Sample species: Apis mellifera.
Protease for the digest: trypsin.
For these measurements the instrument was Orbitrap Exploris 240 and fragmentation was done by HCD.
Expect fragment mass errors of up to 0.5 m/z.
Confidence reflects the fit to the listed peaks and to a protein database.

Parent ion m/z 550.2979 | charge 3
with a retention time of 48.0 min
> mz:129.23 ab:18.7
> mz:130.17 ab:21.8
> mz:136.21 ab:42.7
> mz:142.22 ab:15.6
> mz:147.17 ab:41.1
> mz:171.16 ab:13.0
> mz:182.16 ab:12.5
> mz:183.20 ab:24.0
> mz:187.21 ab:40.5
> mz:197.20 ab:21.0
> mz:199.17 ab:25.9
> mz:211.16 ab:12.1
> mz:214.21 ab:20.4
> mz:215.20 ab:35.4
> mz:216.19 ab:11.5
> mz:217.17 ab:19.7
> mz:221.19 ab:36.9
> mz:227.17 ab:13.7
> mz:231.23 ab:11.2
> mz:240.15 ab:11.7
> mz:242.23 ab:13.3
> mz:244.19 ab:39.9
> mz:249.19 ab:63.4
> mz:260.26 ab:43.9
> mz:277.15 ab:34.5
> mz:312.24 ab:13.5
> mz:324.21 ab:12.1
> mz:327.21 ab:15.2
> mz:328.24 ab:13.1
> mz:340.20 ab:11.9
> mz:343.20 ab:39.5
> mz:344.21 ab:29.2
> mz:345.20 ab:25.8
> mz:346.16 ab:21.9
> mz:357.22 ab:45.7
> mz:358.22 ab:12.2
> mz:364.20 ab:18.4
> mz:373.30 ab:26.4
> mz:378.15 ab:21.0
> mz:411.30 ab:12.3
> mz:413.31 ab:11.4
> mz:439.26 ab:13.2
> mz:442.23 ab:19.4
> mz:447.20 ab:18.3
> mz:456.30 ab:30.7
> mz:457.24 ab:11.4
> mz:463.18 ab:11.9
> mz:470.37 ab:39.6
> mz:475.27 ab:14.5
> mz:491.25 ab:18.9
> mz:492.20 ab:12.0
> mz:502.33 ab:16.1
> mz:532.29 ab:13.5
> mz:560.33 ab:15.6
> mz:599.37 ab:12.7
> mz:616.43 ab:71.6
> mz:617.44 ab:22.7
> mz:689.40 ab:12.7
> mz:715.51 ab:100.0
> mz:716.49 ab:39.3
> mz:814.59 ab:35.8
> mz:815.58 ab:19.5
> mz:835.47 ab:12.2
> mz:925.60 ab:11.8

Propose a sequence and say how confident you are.
ITFESEQVVNELLK
How sure: 99%

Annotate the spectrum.
y1-NH3 at 130.17, y1 at 147.17, a2 at 187.21, b2-H2O at 197.20, b2 at 215.20, y2-H2O at 242.23, y2 at 260.26, y3 at 373.30, b4 at 491.25, y4 at 502.33, b5-H2O at 560.33, y5-NH3 at 599.37, y5 at 616.43, y5 M+1 at 617.44, b6-H2O at 689.40, y6 at 715.51, y6 M+1 at 716.49, y7 at 814.59, y7 M+1 at 815.58, b7 at 835.47, y8-NH3 at 925.60